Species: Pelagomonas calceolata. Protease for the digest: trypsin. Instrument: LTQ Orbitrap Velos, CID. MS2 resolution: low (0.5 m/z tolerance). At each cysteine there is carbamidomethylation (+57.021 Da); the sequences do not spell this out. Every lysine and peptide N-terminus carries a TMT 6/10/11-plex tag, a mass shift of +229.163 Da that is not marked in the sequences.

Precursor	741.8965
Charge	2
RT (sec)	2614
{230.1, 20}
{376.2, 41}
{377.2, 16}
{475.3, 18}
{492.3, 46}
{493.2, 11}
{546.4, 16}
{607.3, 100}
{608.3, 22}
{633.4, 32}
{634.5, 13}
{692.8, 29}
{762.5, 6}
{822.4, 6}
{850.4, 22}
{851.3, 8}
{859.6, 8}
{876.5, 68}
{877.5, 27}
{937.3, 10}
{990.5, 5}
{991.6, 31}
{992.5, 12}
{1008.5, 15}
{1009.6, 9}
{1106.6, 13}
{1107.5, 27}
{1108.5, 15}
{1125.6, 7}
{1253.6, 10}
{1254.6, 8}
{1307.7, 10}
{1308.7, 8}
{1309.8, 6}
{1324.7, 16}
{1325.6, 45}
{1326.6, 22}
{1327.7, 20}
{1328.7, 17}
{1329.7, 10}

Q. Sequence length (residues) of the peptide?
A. 9 residues.

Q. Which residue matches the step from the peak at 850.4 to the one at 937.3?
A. gap=86.9; residue=serine (S); residue mass=87.0

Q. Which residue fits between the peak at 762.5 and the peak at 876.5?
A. The spacing of 114.0 matches asparagine (N), whose residue mass is 114.0.

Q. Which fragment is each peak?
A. 376.2 (y1) | 377.2 (b1) | 475.3 (y2) | 492.3 (b2) | 493.2 (b2 13C) | 546.4 (y3) | 607.3 (b3) | 608.3 (b3 13C) | 633.4 (y4) | 634.5 (y4 13C) | 762.5 (y5) | 822.4 (a5) | 850.4 (b5) | 851.3 (b5 13C) | 876.5 (y6) | 877.5 (y6 13C) | 937.3 (b6) | 990.5 (b7-H2O) | 991.6 (y7) | 992.5 (y7 13C) | 1008.5 (b7) | 1009.6 (b7 13C) | 1106.6 (y8) | 1107.5 (b8) | 1108.5 (b8 13C)

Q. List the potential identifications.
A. FDDNESAVK [high]